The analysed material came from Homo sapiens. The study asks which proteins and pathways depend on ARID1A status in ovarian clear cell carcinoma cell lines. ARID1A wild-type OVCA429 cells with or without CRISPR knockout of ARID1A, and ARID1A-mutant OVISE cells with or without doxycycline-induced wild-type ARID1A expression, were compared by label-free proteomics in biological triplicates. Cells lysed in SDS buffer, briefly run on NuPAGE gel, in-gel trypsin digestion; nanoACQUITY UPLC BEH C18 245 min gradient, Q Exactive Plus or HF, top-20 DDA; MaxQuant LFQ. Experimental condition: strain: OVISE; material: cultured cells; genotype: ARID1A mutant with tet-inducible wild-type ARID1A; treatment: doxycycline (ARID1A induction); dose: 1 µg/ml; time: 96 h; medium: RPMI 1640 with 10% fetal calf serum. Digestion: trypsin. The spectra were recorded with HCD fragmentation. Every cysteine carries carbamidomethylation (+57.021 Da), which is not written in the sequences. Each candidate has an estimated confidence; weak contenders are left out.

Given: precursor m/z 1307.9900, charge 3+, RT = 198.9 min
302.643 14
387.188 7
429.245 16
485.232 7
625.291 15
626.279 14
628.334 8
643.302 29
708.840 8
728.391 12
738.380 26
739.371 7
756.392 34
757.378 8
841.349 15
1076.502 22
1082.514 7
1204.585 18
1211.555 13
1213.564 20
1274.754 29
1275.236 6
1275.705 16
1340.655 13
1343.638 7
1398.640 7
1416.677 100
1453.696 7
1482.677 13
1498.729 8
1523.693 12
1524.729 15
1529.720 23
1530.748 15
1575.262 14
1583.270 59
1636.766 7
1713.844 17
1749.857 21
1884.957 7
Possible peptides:
#1 IQQDTGIPEEDQELLQEAGLALIPDKPATQCISDGK at M+1 (prob. 0.60)
Observed mass: 3920.948 Da (M+1 peak)
Assignments:
m/z 1076.502: y10
m/z 1204.585: y11
m/z 1416.677: y13
m/z 708.840: y13 2+
m/z 1583.270: y29 2+
m/z 485.232: b4
m/z 643.302: b6
m/z 756.392: b7
m/z 625.291: b6-H2O
m/z 626.279: b6-NH3
m/z 738.380: b7-H2O
m/z 739.371: b7-NH3
m/z 1498.729: b28-NH3 2+
m/z 1749.857: b32-NH3 2+
m/z 728.391: a7
m/z 387.188: internal DTGI